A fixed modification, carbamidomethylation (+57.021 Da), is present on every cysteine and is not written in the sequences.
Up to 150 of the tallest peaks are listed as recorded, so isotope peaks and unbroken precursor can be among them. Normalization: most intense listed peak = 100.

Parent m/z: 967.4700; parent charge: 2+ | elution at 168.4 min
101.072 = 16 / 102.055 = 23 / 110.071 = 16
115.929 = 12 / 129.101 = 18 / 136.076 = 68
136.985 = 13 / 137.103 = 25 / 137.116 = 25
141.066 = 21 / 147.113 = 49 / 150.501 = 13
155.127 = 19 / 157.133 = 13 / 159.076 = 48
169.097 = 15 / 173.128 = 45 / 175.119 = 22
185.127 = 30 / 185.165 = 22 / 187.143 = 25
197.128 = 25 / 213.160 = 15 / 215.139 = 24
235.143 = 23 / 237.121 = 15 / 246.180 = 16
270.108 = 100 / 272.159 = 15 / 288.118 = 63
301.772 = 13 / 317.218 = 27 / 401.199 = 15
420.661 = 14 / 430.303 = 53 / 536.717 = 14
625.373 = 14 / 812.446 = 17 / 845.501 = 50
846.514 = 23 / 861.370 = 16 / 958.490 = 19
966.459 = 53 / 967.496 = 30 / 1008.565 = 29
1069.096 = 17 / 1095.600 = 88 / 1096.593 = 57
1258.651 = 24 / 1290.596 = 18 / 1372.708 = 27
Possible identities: {"GTEICNYSYSNTILAVK as its M+1 isotope": "90%"}
Modifications: only the fixed ones
Chemical formula: C84H133N21O29S
Protein: WD repeat domain phosphoinositide-interacting protein 2 (WIPI2, Q9Y4P8)
Precursor neutral mass: 1932.925 Da (M+1 peak)
Marked peaks: 270.108 b3-18, 1095.600 y10, 136.076 Y immonium, 288.118 b3, 430.303 y4, 845.501 y8, 147.113 y1, 159.076 b2, 185.127 LA internal, 1008.565 y9, 317.218 y3, 1372.708 y12, 187.143 TI-28 internal, 197.128 TI-18 internal, 215.139 TI internal, 102.055 E immonium, 141.066 b2-18, 129.101 y1-18, 246.180 y2, 401.199 b4, 157.133 LA-28 internal

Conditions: Taxon: Homo sapiens. The enzyme used for digestion was trypsin. Fragmentation was done with HCD.